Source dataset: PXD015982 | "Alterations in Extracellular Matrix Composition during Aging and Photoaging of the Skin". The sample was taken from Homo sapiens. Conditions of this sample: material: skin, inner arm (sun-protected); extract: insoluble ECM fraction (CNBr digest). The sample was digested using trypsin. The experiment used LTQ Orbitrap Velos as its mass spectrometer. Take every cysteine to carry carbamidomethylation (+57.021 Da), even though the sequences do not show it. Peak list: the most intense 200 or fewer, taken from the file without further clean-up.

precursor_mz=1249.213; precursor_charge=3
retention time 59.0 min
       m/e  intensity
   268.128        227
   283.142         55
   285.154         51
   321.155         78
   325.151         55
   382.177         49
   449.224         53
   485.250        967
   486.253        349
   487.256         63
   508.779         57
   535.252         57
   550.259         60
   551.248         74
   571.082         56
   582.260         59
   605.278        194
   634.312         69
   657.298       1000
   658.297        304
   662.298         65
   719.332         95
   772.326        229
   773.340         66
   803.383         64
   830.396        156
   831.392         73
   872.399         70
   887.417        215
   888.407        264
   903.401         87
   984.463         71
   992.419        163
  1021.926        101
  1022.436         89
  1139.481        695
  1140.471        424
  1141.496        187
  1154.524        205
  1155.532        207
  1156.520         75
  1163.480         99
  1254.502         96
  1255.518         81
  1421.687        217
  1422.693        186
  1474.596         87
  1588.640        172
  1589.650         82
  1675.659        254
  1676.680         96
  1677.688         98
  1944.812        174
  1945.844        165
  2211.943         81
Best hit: GPQGHQGPAGPP(+15.99)GP(+15.99)P(+15.99)GPP(+15.99)GPP(+15.99)GVSGGGYDFGYDGDFYR
Probability: 0.50
Alternatives: GPQGHQGPAGPP(+15.99)GPP(+15.99)GP(+15.99)P(+15.99)GPP(+15.99)GVSGGGYDFGYDGDFYR (0.05); GPQGHQGPAGPP(+15.99)GPP(+15.99)GPP(+15.99)GP(+15.99)P(+15.99)GVSGGGYDFGYDGDFYR (0.05)
Too few site-determining ions to place the modification firmly.
Assigned peaks, taking the likeliest candidate: y(5) 657.298; y(3) 485.250; y(9) 1139.481; y(3) M+1 486.253; y(5) M+1 658.297; y(15) 1675.659; y(6) 772.326; internal-GPP(+15.99) 268.128; b(10) 887.417; b(13) M+1 1155.532; b(13) 1154.524; b(6) 605.278; y(18) 1944.812; y(14) 1588.640; y(8) 992.419; b(9) 830.396; y(10) 1254.502; b(16)++ 719.332; y(12) 1474.596; y(14) M+1 1589.650; y(21) 2211.943; y(2)-NH3 321.155; b(27)-NH3++ 1156.520; internal-PP(+15.99)GP(+15.99)P(+15.99)G 551.248; b(11) 984.463; b(7) 662.298; y(3) M+2 487.256; y(4)-H2O 582.260; internal-P(+15.99)GPP(+15.99)GP 535.252; b(3) 283.142; internal-GPP(+15.99)G 325.151